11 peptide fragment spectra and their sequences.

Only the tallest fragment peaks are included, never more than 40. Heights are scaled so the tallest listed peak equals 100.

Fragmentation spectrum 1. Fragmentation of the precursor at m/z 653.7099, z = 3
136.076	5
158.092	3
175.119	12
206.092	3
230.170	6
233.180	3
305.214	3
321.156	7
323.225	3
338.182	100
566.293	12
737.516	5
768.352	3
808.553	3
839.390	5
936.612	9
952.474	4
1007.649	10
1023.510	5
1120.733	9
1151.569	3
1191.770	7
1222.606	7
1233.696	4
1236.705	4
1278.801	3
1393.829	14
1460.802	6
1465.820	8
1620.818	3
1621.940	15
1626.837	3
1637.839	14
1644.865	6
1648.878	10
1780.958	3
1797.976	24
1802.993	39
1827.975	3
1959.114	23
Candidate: (tmtpro)-K(tmtpro)AQALASDIDYR
Probability: 0.99
Mods: a TMTpro tag on the N-terminus and a TMTpro tag on K1; Elemental formula: C74[13C]14H145N19[15N]4O26; Monoisotopic mass: 1958.1082 Da; Mass error: -0.2 ppm; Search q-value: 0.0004; Precursor neutral mass: 1958.108 Da
Labelled peaks:
* 136.08 = immonium Y
* 158.09 = y1-NH3
* 175.12 = y1
* 305.21 = tag ion
* 321.16 = y2-NH3
* 338.18 = y2
* 566.29 = y4
* 737.52 = b1
* 768.35 = y6
* 808.55 = b2
* 839.39 = y7
* 936.61 = b3
* 952.47 = y8
* 1007.65 = b4
* 1023.51 = y9
* 1120.73 = b5
* 1151.57 = y10
* 1191.77 = b6
* 1222.61 = y11
* 1278.80 = b7
* 1393.83 = b8
* 1621.94 = b10
* 1959.11 = precursor

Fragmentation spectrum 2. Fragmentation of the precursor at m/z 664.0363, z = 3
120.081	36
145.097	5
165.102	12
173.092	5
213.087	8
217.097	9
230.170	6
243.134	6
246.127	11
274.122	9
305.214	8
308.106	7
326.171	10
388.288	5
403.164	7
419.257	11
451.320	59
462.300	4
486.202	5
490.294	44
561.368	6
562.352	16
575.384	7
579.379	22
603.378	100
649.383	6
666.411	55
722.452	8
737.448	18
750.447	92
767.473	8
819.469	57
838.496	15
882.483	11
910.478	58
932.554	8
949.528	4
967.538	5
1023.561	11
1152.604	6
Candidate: (tmtpro)-NALFC(cam)LETASQK(tmtpro)
Probability: 0.99
Mods: a TMTpro tag on the N-terminus, carbamidomethylation on C5 and a TMTpro tag on K12; Elemental formula: C75[13C]14H146N18[15N]4O26S; Monoisotopic mass: 1989.0850 Da; Mass error: +1.0 ppm; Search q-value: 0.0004; Precursor neutral mass: 1989.087 Da
Labelled peaks:
* 120.08 = immonium F
* 145.10 = internal TA-CO
* 173.09 = internal TA
* 243.13 = internal LE
* 246.13 = internal C(cam)L-CO
* 274.12 = internal C(cam)L
* 305.21 = tag ion
* 308.11 = internal FC(cam)
* 403.16 = internal C(cam)LE
* 419.26 = b1
* 451.32 = y1
* 462.30 = a2
* 490.29 = b2
* 561.37 = y2-H2O
* 562.35 = y2-NH3
* 575.38 = a3
* 579.38 = y2
* 603.38 = b3
* 649.38 = y3-NH3
* 666.41 = y3
* 722.45 = a4
* 737.45 = y4
* 750.45 = b4
* 838.50 = y5
* 882.48 = a5
* 910.48 = b5
* 949.53 = y6-H2O
* 967.54 = y6
* 1023.56 = b6
* 1152.60 = b7

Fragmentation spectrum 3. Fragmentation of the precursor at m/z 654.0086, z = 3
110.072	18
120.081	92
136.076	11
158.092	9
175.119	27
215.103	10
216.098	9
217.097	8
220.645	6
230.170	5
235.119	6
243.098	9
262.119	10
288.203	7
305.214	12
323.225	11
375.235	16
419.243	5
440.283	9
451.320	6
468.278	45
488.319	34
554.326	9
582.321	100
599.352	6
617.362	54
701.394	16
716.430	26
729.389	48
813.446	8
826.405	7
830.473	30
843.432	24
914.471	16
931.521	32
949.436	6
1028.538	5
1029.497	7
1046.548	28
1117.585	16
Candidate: (tmtpro)-YNFNADTNVELSLR
Probability: 0.99
Mods: a TMTpro tag on the N-terminus; Elemental formula: C80[13C]7H135N21[15N]2O28; Monoisotopic mass: 1959.0022 Da; Mass error: +0.9 ppm; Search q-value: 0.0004; Precursor neutral mass: 1959.004 Da
Labelled peaks:
* 120.08 = immonium F
* 136.08 = immonium Y
* 158.09 = y1-NH3
* 175.12 = y1
* 216.10 = internal TN
* 262.12 = internal NF
* 288.20 = y2
* 305.21 = tag ion
* 375.24 = y3
* 440.28 = a1
* 468.28 = b1
* 488.32 = y4
* 554.33 = a2
* 582.32 = b2
* 599.35 = y5-H2O
* 617.36 = y5
* 701.39 = a3
* 716.43 = y6
* 729.39 = b3
* 813.45 = y7-NH3
* 826.41 = b4-NH3
* 830.47 = y7
* 843.43 = b4
* 914.47 = b5
* 931.52 = y8
* 1028.54 = y9-H2O
* 1029.50 = b6
* 1046.55 = y9
* 1117.59 = y10

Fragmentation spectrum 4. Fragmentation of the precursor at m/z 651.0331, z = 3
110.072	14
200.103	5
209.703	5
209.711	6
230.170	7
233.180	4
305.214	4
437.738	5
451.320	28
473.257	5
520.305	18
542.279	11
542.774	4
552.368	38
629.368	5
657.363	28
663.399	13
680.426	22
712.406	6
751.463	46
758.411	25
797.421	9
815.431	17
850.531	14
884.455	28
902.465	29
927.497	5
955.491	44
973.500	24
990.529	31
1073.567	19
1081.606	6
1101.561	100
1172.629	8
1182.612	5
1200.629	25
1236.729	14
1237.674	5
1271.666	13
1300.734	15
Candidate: (tmtpro)-SQHTGSAQVAQTK(tmtpro)
Probability: 0.99
Mods: a TMTpro tag on the N-terminus and a TMTpro tag on K13; Elemental formula: C70[13C]14H141N21[15N]4O27; Monoisotopic mass: 1950.0780 Da; Mass error: -0.3 ppm; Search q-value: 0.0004; Precursor neutral mass: 1950.077 Da
Labelled peaks:
* 110.07 = immonium H
* 200.10 = internal AQ
* 305.21 = tag ion
* 451.32 = y1
* 520.31 = b2
* 542.28 = b8-H2O²⁺
* 542.77 = b8-NH3²⁺
* 552.37 = y2
* 629.37 = a3
* 657.36 = b3
* 663.40 = y3-NH3
* 680.43 = y3
* 751.46 = y4
* 758.41 = b4
* 797.42 = b5-H2O
* 815.43 = b5
* 850.53 = y5
* 884.46 = b6-H2O
* 902.47 = b6
* 955.49 = b7-H2O
* 973.50 = b7
* 1073.57 = a8
* 1101.56 = b8
* 1172.63 = a9
* 1182.61 = b9-H2O
* 1200.63 = b9
* 1271.67 = b10

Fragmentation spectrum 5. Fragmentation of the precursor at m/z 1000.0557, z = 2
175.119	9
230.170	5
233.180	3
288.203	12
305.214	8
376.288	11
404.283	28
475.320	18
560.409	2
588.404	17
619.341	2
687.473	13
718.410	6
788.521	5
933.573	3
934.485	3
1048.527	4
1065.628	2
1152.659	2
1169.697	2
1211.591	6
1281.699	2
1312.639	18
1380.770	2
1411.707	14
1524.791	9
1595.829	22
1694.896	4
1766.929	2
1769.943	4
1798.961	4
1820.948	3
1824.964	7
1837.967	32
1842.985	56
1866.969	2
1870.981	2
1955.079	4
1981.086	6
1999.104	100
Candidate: (tmtpro)-VALVTYNSEVTTEIR
Probability: 0.99
Mods: a TMTpro tag on the N-terminus; Elemental formula: C82[13C]7H148N20[15N]2O29; Monoisotopic mass: 1998.0958 Da; Mass error: +0.5 ppm; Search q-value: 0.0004; Precursor neutral mass: 1998.097 Da
Labelled peaks:
* 175.12 = y1
* 288.20 = y2
* 305.21 = tag ion
* 376.29 = a1
* 404.28 = b1
* 475.32 = b2
* 560.41 = a3
* 588.40 = b3
* 619.34 = y5
* 687.47 = b4
* 718.41 = y6
* 788.52 = b5
* 933.57 = b6-H2O
* 934.49 = y8
* 1048.53 = y9
* 1065.63 = b7
* 1152.66 = b8
* 1211.59 = y10
* 1281.70 = b9
* 1312.64 = y11
* 1380.77 = b10
* 1411.71 = y12
* 1524.79 = y13
* 1595.83 = y14
* 1694.90 = b13-NH3
* 1999.10 = precursor

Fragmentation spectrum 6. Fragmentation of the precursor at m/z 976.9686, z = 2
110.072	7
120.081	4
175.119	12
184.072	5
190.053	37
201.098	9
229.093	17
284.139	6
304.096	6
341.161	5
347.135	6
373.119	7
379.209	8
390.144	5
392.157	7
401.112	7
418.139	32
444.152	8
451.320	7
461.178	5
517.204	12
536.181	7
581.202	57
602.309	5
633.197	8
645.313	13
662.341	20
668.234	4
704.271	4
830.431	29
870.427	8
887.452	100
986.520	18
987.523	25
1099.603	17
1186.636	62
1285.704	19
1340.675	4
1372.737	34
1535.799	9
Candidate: (ac)-M(ox)NNYSVSLVGPAPWGFR
Probability: 0.99
Mods: acetylation on the N-terminus and oxidation on M1; Elemental formula: C89H129N23O25S; Monoisotopic mass: 1951.9251 Da; Mass error: -1.2 ppm; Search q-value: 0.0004; Precursor neutral mass: 1951.923 Da
Labelled peaks:
* 120.08 = immonium F
* 175.12 = y1
* 190.05 = b1
* 201.10 = internal NN-CO
* 229.09 = internal NN
* 284.14 = internal PW
* 304.10 = b2
* 341.16 = internal PWG
* 379.21 = y3
* 390.14 = a3
* 392.16 = internal NNY
* 401.11 = b3-NH3
* 418.14 = b3
* 517.20 = b4-CH4SO
* 581.20 = b4
* 645.31 = y5-NH3
* 662.34 = y5
* 668.23 = b5
* 830.43 = y7
* 870.43 = y8-NH3
* 887.45 = y8
* 986.52 = y9
* 1099.60 = y10
* 1186.64 = y11
* 1285.70 = y12
* 1372.74 = y13
* 1535.80 = y14

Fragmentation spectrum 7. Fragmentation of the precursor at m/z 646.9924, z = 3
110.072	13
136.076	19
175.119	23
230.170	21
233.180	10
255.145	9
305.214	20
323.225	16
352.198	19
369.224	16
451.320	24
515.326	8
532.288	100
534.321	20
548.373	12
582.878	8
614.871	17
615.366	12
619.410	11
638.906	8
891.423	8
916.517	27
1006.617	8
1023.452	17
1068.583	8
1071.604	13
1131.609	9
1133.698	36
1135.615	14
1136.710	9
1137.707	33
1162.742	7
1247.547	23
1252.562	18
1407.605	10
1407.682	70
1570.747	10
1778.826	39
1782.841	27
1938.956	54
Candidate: (tmtpro)-ARPATDNFDDYPPR
Probability: 0.90
Mods: a TMTpro tag on the N-terminus; Elemental formula: C79[13C]7H128N22[15N]2O27; Monoisotopic mass: 1937.9556 Da; Mass error: -0.1 ppm; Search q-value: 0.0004; Precursor neutral mass: 1937.955 Da
Labelled peaks:
* 136.08 = immonium Y
* 175.12 = y1
* 255.15 = y2-NH3
* 305.21 = tag ion
* 352.20 = y3-NH3
* 369.22 = y3
* 515.33 = b2-NH3
* 532.29 = y4
* 916.52 = b6
* 1023.45 = y8
* 1407.61 = y12
* 1407.68 = b10
* 1570.75 = b11
* 1938.96 = precursor

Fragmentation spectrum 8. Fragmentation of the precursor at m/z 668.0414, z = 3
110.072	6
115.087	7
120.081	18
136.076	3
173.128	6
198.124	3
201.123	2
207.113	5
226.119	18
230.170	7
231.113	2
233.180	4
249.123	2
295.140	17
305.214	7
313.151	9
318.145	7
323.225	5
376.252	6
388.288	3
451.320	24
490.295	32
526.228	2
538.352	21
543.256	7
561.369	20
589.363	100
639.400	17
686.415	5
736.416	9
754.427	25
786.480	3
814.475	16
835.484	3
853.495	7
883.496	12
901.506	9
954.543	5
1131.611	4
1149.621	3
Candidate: (tmtpro)-ANVPQSFTVDTSK(tmtpro)
Probability: 0.99
Mods: a TMTpro tag on the N-terminus and a TMTpro tag on K13; Elemental formula: C76[13C]14H146N18[15N]4O28; Monoisotopic mass: 2001.1028 Da; Mass error: -0.2 ppm; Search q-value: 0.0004; Precursor neutral mass: 2001.102 Da
Labelled peaks:
* 120.08 = immonium F
* 173.13 = internal TV-CO
* 198.12 = internal PQ-CO
* 201.12 = internal TV
* 226.12 = internal PQ
* 231.11 = internal FT-H2O
* 249.12 = internal FT
* 295.14 = internal PQS-H2O
* 305.21 = tag ion
* 313.15 = internal PQS
* 376.25 = b1
* 451.32 = y1
* 490.30 = b2
* 538.35 = y2
* 561.37 = a3
* 589.36 = b3
* 639.40 = y3
* 686.42 = b4
* 736.42 = y4-H2O
* 754.43 = y4
* 786.48 = a5
* 814.48 = b5
* 835.48 = y5-H2O
* 853.50 = y5
* 883.50 = b6-H2O
* 901.51 = b6
* 954.54 = y6
* 1131.61 = b8-H2O
* 1149.62 = b8

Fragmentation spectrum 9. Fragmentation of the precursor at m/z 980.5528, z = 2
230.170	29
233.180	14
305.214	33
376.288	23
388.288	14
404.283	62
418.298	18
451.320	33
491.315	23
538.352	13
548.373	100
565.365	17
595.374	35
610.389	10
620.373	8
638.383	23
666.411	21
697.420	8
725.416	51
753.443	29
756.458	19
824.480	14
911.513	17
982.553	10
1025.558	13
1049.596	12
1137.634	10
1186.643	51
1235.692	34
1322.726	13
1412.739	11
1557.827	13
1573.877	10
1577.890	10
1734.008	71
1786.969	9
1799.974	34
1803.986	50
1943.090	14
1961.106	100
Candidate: (tmtpro)-VSFSPLNSASAGSK(tmtpro)
Probability: 0.99
Mods: a TMTpro tag on the N-terminus and a TMTpro tag on K14; Elemental formula: C74[13C]14H144N18[15N]4O27; Monoisotopic mass: 1959.0922 Da; Mass error: -0.6 ppm; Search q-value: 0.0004; Precursor neutral mass: 1959.091 Da
Labelled peaks:
* 305.21 = tag ion
* 376.29 = a1
* 404.28 = b1
* 451.32 = y1
* 491.32 = b2
* 538.35 = y2
* 595.37 = y3
* 610.39 = a3
* 620.37 = b3-H2O
* 638.38 = b3
* 666.41 = y4
* 697.42 = a4
* 725.42 = b4
* 753.44 = y5
* 824.48 = y6
* 911.51 = y7
* 1025.56 = y8
* 1049.60 = b7
* 1235.69 = y10
* 1322.73 = y11

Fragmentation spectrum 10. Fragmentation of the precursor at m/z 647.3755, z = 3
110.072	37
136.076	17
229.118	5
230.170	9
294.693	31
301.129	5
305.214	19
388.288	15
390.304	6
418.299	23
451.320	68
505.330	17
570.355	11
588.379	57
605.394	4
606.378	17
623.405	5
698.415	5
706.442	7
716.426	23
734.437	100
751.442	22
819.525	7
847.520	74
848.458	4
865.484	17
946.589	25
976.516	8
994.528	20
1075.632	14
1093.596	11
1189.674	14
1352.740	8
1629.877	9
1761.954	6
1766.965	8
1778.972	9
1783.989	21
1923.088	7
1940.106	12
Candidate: (tmtpro)-LSTQLVENYHK(tmtpro)
Probability: 0.99
Mods: a TMTpro tag on the N-terminus and a TMTpro tag on K11; Elemental formula: C75[13C]14H144N18[15N]4O25; Monoisotopic mass: 1939.1024 Da; Mass error: +1.2 ppm; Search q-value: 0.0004; Precursor neutral mass: 1939.105 Da
Labelled peaks:
* 110.07 = immonium H
* 136.08 = immonium Y
* 229.12 = internal VE
* 294.69 = y2²⁺
* 301.13 = internal YH
* 305.21 = tag ion
* 390.30 = a1
* 418.30 = b1
* 451.32 = y1
* 505.33 = b2
* 588.38 = y2
* 606.38 = b3
* 706.44 = a4
* 716.43 = b4-H2O
* 734.44 = b4
* 751.44 = y3
* 819.53 = a5
* 847.52 = b5
* 848.46 = y4-NH3
* 865.48 = y4
* 946.59 = b6
* 976.52 = y5-H2O
* 994.53 = y5
* 1075.63 = b7
* 1093.60 = y6
* 1189.67 = b8
* 1352.74 = b9
* 1940.11 = precursor

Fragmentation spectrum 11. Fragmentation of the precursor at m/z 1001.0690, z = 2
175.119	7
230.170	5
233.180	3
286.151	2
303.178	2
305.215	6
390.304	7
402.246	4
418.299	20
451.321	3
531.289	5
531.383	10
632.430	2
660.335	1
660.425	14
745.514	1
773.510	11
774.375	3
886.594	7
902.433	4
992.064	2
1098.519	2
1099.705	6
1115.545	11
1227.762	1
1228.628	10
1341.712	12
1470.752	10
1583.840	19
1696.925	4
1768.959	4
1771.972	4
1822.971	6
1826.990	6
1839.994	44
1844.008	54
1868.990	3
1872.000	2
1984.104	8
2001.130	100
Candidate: (tmtpro)-LLELLNVQNEEVQR
Probability: 0.99
Mods: a TMTpro tag on the N-terminus; Elemental formula: C81[13C]7H150N22[15N]2O28; Monoisotopic mass: 2000.1227 Da; Mass error: +0.4 ppm; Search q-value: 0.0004; Precursor neutral mass: 2000.123 Da
Labelled peaks:
* 175.12 = y1
* 286.15 = y2-NH3
* 303.18 = y2
* 305.22 = tag ion
* 390.30 = a1
* 402.25 = y3
* 418.30 = b1
* 531.29 = y4
* 531.38 = b2
* 632.43 = a3
* 660.34 = y5
* 660.43 = b3
* 745.51 = a4
* 773.51 = b4
* 774.38 = y6
* 886.59 = b5
* 902.43 = y7
* 992.06 = precursor-H2O²⁺
* 1098.52 = y9-NH3
* 1099.71 = b7
* 1115.55 = y9
* 1227.76 = b8
* 1228.63 = y10
* 1341.71 = y11
* 1470.75 = y12
* 1583.84 = y13
* 2001.13 = precursor

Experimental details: Species: Python bivittatus. Proteins were proteolysed with trypsin. Mass spectrometer used: Q Exactive HF-X. Fragment m/z values are singly charged equivalents where a charge could be assigned, and as recorded otherwise.